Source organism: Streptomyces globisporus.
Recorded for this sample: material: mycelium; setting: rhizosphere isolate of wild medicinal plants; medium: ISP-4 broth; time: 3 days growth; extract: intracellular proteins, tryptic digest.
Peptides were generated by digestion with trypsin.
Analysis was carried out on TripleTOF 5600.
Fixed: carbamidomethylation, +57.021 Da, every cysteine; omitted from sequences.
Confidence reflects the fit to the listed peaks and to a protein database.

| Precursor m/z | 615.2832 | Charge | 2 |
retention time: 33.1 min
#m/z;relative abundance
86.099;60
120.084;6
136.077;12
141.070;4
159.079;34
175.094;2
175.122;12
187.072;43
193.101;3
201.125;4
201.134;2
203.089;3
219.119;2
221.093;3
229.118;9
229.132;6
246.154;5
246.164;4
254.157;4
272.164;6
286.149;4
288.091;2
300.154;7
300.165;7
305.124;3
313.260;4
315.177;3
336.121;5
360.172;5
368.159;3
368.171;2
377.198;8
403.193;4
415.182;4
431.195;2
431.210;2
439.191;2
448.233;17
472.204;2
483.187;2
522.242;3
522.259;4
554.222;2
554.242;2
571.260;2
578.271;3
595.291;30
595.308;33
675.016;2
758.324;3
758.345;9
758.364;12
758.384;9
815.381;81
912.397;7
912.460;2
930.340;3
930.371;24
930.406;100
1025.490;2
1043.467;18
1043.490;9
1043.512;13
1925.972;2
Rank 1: DALDGYFAMAR (very high, 99%)
Formula: C54H80N14O17S; Theoretical neutral mass: 1228.5547 Da; Mass error: -2.3 ppm; Explained intensity: 73%; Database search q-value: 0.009; Protein: 5-methyltetrahydropteroyltriglutamate--homocysteine methyltransferase (metE, A0ABN8VG45); Organism: Streptomyces globisporus; Specificity: one end was not made by the enzyme
Peak annotations: y8 = 930.406, y7 = 815.381, L/I immonium = 86.099, b2 = 187.072, a2 = 159.079, y5 = 595.308, y4 = 448.233, y1 = 175.122, Y immonium = 136.077, y6 = 758.364, LD internal = 229.118, y9 = 1043.490, y3 = 377.198, y8-H2O = 912.397, b3 = 300.154, a3 = 272.164, y2-NH3 = 229.132, y2 = 246.154, y3-NH3 = 360.172, DGY internal = 336.121, b4 = 415.182, y9²⁺ = 522.259, LD-CO internal = 201.125, GYF internal = 368.159, y5-NH3 = 578.271, GY internal = 221.093, y9-H2O = 1025.490, DGYF internal = 483.187, y4-NH3 = 431.210, b5 = 472.204